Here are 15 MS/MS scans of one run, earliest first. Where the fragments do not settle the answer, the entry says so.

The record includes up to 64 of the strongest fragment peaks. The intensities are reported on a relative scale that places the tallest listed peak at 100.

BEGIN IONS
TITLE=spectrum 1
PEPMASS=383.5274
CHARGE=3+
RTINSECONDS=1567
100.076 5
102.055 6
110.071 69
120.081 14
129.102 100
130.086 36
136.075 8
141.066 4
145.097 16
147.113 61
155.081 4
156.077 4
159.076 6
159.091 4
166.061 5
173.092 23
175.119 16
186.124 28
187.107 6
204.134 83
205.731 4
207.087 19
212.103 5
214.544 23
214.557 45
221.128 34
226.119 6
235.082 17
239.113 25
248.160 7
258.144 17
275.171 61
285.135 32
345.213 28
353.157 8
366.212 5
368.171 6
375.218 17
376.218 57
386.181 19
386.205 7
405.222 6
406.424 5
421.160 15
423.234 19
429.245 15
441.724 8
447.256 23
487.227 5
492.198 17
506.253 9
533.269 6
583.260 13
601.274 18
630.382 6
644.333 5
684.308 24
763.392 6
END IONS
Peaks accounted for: 110.071 = H immonium | 120.081 = F immonium | 129.102 = y1-H2O | 130.086 = y1-NH3 | 141.066 = internal TG-H2O | 145.097 = internal TA-CO | 147.113 = y1 | 155.081 = internal TA-H2O | 159.076 = internal TG | 173.092 = internal TA | 186.124 = y2-H2O | 187.107 = y2-NH3 | 204.134 = y2 | 221.128 = a2 | 239.113 = internal HT | 258.144 = y3-NH3 | 275.171 = y3 | 285.135 = internal FH | 353.157 = internal HTGG | 368.171 = b3-H2O | 376.218 = y4 | 386.181 = b3 | 429.245 = y5-H2O | 441.724 = y10-H2O^2+ | 447.256 = y5 | 487.227 = b4 | 583.260 = b6-H2O | 601.274 = b6 | 644.333 = y8-H2O | 684.308 = b7-H2O | 763.392 = y9
Candidate peptides:
#1 TFHTGGTATAGK: 99%
Elemental formula: C49H77N15O17
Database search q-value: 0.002
Measured neutral mass: 1147.560 Da

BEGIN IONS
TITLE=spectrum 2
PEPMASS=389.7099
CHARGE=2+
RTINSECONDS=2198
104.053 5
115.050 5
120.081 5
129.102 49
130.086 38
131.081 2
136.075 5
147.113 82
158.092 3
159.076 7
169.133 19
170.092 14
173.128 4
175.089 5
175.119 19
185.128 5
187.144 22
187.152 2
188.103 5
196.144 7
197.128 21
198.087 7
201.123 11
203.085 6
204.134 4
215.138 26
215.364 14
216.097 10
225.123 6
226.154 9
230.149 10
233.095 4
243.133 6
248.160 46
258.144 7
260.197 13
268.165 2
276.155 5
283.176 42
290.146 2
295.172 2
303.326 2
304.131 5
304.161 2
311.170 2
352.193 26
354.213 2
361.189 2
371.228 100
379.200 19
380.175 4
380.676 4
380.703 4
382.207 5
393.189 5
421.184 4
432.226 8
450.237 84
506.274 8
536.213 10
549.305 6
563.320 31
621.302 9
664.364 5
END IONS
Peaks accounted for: 104.053 = M immonium | 115.050 = b2 | 129.102 = y1-H2O | 130.086 = y1-NH3 | 131.081 = internal GT-CO | 147.113 = y1 | 159.076 = internal GT | 175.089 = internal AM-CO | 185.128 = internal IA | 187.144 = internal TI-CO | 188.103 = a3 | 197.128 = internal TI-H2O | 198.087 = b3-H2O | 203.085 = internal AM | 215.138 = internal TI | 216.097 = b3 | 230.149 = y2-H2O | 233.095 = internal MT | 248.160 = y2 | 304.131 = internal AMT | 311.170 = b4-H2O | 352.193 = y7-H2O^2+ | 361.189 = y3-H2O | 379.200 = y3 | 380.703 = parent-H2O^2+ | 382.207 = b5-H2O | 432.226 = y4-H2O | 450.237 = y4 | 563.320 = y5 | 664.364 = y6
Candidate peptides:
#1 GGTIAMTK: 95%
Elemental formula: C32H59N9O11S
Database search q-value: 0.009
Measured neutral mass: 777.405 Da

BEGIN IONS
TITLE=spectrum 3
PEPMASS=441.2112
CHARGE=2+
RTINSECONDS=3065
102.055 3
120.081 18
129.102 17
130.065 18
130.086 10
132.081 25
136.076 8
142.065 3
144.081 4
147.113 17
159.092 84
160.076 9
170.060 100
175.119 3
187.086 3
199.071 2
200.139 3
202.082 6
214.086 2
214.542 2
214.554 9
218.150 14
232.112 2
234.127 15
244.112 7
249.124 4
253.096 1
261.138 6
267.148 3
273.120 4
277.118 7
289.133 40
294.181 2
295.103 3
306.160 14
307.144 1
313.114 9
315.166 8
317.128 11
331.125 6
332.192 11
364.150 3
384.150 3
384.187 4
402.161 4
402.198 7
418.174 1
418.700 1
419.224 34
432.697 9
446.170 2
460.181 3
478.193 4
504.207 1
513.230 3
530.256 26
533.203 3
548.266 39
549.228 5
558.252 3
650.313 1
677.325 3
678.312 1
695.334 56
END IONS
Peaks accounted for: 102.055 = E immonium | 120.081 = F immonium | 129.102 = y1-H2O | 130.086 = y1-NH3 | 147.113 = y1 | 159.092 = W immonium | 200.139 = y2-H2O | 202.082 = internal SN | 218.150 = y2 | 249.124 = internal FE-CO | 273.120 = internal SNA | 277.118 = internal FE | 306.160 = a2 | 313.114 = internal ESN-H2O | 315.166 = y3-NH3 | 331.125 = internal ESN | 332.192 = y3 | 364.150 = internal FES | 402.161 = internal ESNA | 402.198 = y4-NH3 | 419.224 = y4 | 432.697 = parent-NH3^2+ | 478.193 = internal FESN | 530.256 = y5-H2O | 548.266 = y5 | 677.325 = y6-H2O | 678.312 = y6-NH3 | 695.334 = y6
Candidate peptides:
#1 WFESNAK: 99%
Elemental formula: C41H56N10O12
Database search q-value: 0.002
Measured neutral mass: 880.408 Da

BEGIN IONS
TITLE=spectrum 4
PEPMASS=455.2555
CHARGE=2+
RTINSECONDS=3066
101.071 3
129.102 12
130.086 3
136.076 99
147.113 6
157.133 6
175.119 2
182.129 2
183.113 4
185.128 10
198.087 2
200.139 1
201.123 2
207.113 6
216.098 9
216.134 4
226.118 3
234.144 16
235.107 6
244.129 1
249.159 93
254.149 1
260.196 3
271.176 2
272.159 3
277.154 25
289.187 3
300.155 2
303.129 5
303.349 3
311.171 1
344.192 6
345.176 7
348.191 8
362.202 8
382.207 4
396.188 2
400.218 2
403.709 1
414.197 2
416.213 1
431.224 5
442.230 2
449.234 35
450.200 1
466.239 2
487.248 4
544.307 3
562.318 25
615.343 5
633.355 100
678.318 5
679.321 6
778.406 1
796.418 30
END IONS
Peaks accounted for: 101.071 = Q immonium | 129.102 = y1-H2O | 130.086 = y1-NH3 | 136.076 = Y immonium | 147.113 = y1 | 157.133 = internal AL-CO | 183.113 = internal LS-H2O | 185.128 = internal AL | 198.087 = internal SQ-H2O | 201.123 = internal LS | 207.113 = internal YA-CO | 216.098 = internal SQ | 216.134 = y2-H2O | 234.144 = y2 | 235.107 = internal YA | 249.159 = a2 | 254.149 = internal ALS-H2O | 272.159 = internal ALS | 277.154 = b2 | 303.129 = internal SQS | 344.192 = y3-H2O | 345.176 = y3-NH3 | 348.191 = b3 | 362.202 = y3 | 400.218 = internal ALSQ | 416.213 = internal LSQS | 431.224 = y4-H2O | 449.234 = y4 | 544.307 = y5-H2O | 562.318 = y5 | 615.343 = y6-H2O | 633.355 = y6 | 778.406 = y7-H2O | 796.418 = y7
Candidate peptides:
#1 LYALSQSK: 98%
Elemental formula: C41H68N10O13
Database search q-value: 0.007
Measured neutral mass: 908.496 Da

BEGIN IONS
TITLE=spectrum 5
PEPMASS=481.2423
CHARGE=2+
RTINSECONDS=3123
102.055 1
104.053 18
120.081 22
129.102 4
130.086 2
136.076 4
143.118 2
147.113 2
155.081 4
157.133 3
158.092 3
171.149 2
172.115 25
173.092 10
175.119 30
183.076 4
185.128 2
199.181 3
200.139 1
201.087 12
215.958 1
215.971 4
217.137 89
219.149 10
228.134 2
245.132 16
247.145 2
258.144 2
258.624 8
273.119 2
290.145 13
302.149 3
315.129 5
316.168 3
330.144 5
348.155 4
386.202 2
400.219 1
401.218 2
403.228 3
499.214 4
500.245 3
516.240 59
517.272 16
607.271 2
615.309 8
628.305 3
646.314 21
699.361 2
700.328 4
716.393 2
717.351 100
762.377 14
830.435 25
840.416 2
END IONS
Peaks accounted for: 102.055 = E immonium | 104.053 = M immonium | 157.133 = internal LA-CO | 158.092 = y1-NH3 | 175.119 = y1 | 185.128 = internal LA | 200.139 = internal NI-CO | 217.137 = a2 | 228.134 = internal NI | 245.132 = b2 | 273.119 = y2-NH3 | 290.145 = y2 | 315.129 = internal AEN | 316.168 = b3 | 386.202 = y3-NH3 | 403.228 = y3 | 500.245 = y4-NH3 | 517.272 = y4 | 628.305 = y5-H2O | 646.314 = y5 | 700.328 = y6-NH3 | 717.351 = y6 | 830.435 = y7
Candidate peptides:
#1 MLAENIDR: 99%
Elemental formula: C39H68N12O14S
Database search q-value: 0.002
Measured neutral mass: 960.470 Da
Probable co-eluting peptide: EAFVPEDR (2+, m/z 481.73): 201.087 = b2 | 348.155 = b3 | 516.240 = y4 | 615.309 = y5 | 762.377 = y6

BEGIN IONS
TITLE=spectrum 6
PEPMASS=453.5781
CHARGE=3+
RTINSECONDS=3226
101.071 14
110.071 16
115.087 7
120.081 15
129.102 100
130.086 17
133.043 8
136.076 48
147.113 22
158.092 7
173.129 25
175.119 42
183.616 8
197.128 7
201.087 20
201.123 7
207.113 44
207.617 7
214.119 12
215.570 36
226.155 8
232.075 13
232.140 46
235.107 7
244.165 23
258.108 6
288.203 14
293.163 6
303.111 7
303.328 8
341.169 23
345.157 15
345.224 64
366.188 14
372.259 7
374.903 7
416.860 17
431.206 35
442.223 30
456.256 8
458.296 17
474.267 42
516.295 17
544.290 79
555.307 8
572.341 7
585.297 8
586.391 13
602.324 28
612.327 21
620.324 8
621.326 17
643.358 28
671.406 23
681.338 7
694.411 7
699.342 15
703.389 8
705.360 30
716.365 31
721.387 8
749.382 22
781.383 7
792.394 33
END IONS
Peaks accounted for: 101.071 = Q immonium | 133.043 = C(cam) immonium | 158.092 = y1-NH3 | 175.119 = y1 | 232.140 = y2 | 303.111 = internal AC(+57.02)A | 345.157 = internal C(+57.02)AL | 345.224 = y3 | 431.206 = b4 | 456.256 = y4-H2O | 474.267 = y4 | 516.295 = a5 | 544.290 = b5 | 585.297 = y5-NH3 | 602.324 = y5 | 643.358 = b6 | 699.342 = y6-NH3 | 716.365 = y6
Candidate peptides:
#1 KAC(+57.02)ALVNQELGR: 99%
Elemental formula: C56H99N19O18S
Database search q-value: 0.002
Measured neutral mass: 1357.712 Da

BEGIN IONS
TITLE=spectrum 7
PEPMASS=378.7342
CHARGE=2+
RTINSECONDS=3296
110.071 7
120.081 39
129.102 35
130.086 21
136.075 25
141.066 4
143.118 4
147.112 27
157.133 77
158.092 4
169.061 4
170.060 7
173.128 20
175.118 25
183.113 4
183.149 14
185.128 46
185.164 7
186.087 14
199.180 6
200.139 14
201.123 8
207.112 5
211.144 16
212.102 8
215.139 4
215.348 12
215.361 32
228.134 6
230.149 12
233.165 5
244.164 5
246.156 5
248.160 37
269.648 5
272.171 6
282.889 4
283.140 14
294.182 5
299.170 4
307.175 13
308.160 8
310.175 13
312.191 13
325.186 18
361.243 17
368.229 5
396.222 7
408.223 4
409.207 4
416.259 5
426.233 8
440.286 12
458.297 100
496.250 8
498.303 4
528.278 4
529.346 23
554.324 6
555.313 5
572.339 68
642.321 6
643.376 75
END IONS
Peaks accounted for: 129.102 = y1-H2O | 130.086 = y1-NH3 | 147.112 = y1 | 157.133 = a2 | 158.092 = internal AN-CO | 183.149 = internal PL-CO | 185.128 = b2 | 186.087 = internal AN | 211.144 = internal PL | 212.102 = internal NP | 215.139 = internal LT | 230.149 = y2-H2O | 248.160 = y2 | 283.140 = internal ANP | 294.182 = internal PLT-H2O | 299.170 = b3 | 312.191 = internal PLT | 325.186 = internal NPL | 361.243 = y3 | 368.229 = a4 | 396.222 = b4 | 426.233 = internal NPLT | 440.286 = y4-H2O | 458.297 = y4 | 554.324 = y5-H2O | 555.313 = y5-NH3 | 572.339 = y5 | 643.376 = y6
Candidate peptides:
#1 LANPLTK: 95%
Elemental formula: C34H61N9O10
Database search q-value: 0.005
Measured neutral mass: 755.454 Da

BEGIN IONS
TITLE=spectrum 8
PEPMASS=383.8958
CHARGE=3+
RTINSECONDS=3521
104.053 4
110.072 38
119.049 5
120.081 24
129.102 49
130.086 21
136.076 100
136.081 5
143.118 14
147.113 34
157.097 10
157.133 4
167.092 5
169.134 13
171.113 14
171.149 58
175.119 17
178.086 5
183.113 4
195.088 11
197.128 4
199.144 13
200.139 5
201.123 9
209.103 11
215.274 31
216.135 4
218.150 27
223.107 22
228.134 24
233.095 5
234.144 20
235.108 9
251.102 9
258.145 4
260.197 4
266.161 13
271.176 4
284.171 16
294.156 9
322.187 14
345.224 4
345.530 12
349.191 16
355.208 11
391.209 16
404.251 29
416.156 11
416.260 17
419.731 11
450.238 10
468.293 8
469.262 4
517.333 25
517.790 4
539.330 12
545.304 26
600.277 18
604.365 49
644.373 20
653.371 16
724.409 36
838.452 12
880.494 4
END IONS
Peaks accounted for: 110.072 = H immonium | 129.102 = y1-H2O | 130.086 = y1-NH3 | 147.113 = y1 | 171.149 = a2 | 199.144 = b2 | 228.134 = internal VAG | 266.161 = y2-H2O | 284.171 = y2 | 322.187 = internal LAH | 355.208 = y3 | 468.293 = y4 | 539.330 = y5 | 653.371 = y6 | 724.409 = y7 | 880.494 = y9
Candidate peptides:
#1 VVAGVANALAHK: 99%
Elemental formula: C51H88N16O14
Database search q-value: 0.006
Measured neutral mass: 1148.666 Da

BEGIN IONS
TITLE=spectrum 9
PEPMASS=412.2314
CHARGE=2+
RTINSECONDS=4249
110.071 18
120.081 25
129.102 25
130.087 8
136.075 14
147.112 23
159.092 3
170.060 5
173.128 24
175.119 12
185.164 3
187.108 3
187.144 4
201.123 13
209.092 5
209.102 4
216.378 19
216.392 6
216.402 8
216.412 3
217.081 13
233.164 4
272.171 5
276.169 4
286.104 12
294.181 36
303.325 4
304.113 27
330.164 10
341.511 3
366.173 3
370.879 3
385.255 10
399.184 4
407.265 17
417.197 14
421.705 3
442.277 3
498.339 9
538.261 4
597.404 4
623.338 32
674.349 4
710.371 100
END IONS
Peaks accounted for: 120.081 = F immonium | 129.102 = y1-H2O | 130.087 = y1-NH3 | 147.112 = y1 | 173.128 = a2 | 201.123 = b2 | 217.081 = internal SE | 276.169 = y2-H2O | 286.104 = internal SES-H2O | 294.181 = y2 | 304.113 = internal SES | 330.164 = b3 | 399.184 = b4-H2O | 407.265 = y3 | 417.197 = b4 | 623.338 = y5 | 710.371 = y6
Candidate peptides:
#1 LSESLFK: 45%
#2 LSESIFK: 45%
Measured neutral mass: 822.448 Da

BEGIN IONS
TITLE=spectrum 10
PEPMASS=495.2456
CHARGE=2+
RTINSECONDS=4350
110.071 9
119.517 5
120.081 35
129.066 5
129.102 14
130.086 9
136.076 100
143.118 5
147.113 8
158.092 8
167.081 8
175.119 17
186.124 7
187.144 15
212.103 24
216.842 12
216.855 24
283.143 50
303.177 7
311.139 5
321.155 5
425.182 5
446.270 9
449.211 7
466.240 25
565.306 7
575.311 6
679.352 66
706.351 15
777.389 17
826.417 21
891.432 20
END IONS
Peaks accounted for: 120.081 = F immonium | 129.066 = internal GA | 136.076 = Y immonium | 158.092 = y1-NH3 | 175.119 = y1 | 283.143 = a2 | 303.177 = y3 | 311.139 = b2 | 425.182 = b3 | 449.211 = y4-NH3 | 466.240 = y4 | 565.306 = y5 | 679.352 = y6 | 826.417 = y7
Candidate peptides:
#1 YFNVYGAR: 95%
Elemental formula: C47H64N12O12
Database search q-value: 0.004
Measured neutral mass: 988.477 Da

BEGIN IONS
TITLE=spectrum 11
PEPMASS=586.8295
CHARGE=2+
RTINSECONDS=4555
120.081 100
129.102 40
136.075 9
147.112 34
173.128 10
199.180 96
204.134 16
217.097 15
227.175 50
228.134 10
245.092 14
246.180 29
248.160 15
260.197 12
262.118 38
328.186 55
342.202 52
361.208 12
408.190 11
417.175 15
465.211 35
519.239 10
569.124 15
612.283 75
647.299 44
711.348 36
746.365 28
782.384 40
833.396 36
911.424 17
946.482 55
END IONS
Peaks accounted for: 129.102 = y1-H2O | 147.112 = y1 | 199.180 = a2 | 204.134 = y2 | 227.175 = b2 | 228.134 = internal VGA | 519.239 = y5 | 647.299 = y7 | 746.365 = y8 | 833.396 = y9 | 946.482 = y10
Candidate peptides:
#1 IIISVGAGEEGK: 99%
Elemental formula: C51H89N13O18
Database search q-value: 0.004
Measured neutral mass: 1171.644 Da

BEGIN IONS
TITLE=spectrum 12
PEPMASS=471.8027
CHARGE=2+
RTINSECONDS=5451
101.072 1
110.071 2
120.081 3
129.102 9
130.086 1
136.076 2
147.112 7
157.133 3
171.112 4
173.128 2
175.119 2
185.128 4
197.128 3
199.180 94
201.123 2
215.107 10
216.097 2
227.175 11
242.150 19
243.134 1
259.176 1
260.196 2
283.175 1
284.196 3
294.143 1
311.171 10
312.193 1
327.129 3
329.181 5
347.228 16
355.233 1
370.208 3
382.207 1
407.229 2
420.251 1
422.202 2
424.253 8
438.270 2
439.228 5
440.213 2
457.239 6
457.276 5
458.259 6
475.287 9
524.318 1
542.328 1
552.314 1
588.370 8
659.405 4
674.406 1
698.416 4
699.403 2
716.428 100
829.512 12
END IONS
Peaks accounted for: 101.072 = Q immonium | 129.102 = y1-H2O | 130.086 = y1-NH3 | 147.112 = y1 | 157.133 = internal AL-CO | 171.112 = internal IG | 173.128 = internal SI-CO | 185.128 = internal AL | 199.180 = a2 | 201.123 = internal SI | 216.097 = internal QS | 227.175 = b2 | 242.150 = internal LQ | 260.196 = y2 | 284.196 = b3 | 311.171 = internal LQS-H2O | 329.181 = internal LQS | 347.228 = y3 | 355.233 = b4 | 370.208 = internal GALQ | 457.276 = y4-H2O | 458.259 = y4-NH3 | 475.287 = y4 | 588.370 = y5 | 659.405 = y6 | 698.416 = y7-H2O | 699.403 = y7-NH3 | 716.428 = y7 | 829.512 = y8
Candidate peptides:
#1 LIGALQSIK: 99%
Elemental formula: C43H79N11O12
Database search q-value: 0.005
Measured neutral mass: 941.591 Da

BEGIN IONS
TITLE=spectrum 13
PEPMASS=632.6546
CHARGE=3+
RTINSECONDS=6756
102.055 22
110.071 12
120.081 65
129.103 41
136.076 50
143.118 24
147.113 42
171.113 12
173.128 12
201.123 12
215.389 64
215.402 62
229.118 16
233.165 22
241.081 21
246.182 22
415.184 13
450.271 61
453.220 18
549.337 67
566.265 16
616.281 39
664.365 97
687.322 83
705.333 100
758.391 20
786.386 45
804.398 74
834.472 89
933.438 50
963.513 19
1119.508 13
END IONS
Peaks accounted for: none made
Candidate peptides: no confident match
Measured neutral mass: 1894.942 Da

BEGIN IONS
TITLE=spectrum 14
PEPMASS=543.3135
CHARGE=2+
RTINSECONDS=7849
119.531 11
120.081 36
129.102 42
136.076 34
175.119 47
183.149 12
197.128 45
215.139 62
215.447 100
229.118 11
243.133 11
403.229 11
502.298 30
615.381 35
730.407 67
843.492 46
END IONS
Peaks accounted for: 175.119 = y1 | 215.139 = a2 | 229.118 = internal ID | 243.133 = b2 | 403.229 = y3 | 502.298 = y4 | 615.381 = y5 | 730.407 = y6 | 843.492 = y7
Candidate peptides:
#1 EIIDLVLDR: 98%
Elemental formula: C48H84N12O16
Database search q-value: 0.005
Measured neutral mass: 1084.612 Da

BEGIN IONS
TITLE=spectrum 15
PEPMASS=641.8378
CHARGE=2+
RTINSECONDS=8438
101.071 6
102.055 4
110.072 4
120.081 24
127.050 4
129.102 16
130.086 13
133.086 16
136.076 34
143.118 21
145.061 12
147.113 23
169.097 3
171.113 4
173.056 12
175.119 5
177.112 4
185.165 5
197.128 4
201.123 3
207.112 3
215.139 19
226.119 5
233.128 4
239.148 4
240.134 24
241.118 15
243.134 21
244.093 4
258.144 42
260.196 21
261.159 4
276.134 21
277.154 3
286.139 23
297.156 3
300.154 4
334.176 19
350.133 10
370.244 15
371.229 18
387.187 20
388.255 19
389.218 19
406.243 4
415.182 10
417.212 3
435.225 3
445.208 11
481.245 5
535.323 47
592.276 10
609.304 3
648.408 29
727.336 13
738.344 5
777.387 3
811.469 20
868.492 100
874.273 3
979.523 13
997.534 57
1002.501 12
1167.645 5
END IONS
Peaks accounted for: 102.055 = E immonium | 120.081 = F immonium | 129.102 = y1-H2O | 130.086 = y1-NH3 | 145.061 = a2 | 147.113 = y1 | 173.056 = b2 | 258.144 = a3 | 286.139 = b3 | 300.154 = internal GIE | 387.187 = a4 | 406.243 = y6^2+ | 415.182 = b4 | 811.469 = y6 | 868.492 = y7 | 979.523 = y8-H2O | 997.534 = y8 | 1167.645 = y10
Candidate peptides:
#1 DGIEGIEFFKK: 85%
Elemental formula: C60H91N13O18
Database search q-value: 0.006
Measured neutral mass: 1281.661 Da

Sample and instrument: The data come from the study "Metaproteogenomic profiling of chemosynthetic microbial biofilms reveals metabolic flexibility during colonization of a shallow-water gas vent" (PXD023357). The sample: organism: microbial mat metagenome (Epsilon- and Gammaproteobacteria); material: filamentous microbial biofilm; setting: shallow-water marine gas vent, about 3 m depth; extract: total protein, Laemmli buffer and urea, in-gel trypsin digest; method: label-free nanoLC-MS/MS, C18, Q Exactive HF, data-dependent acquisition. Proteins were digested with trypsin.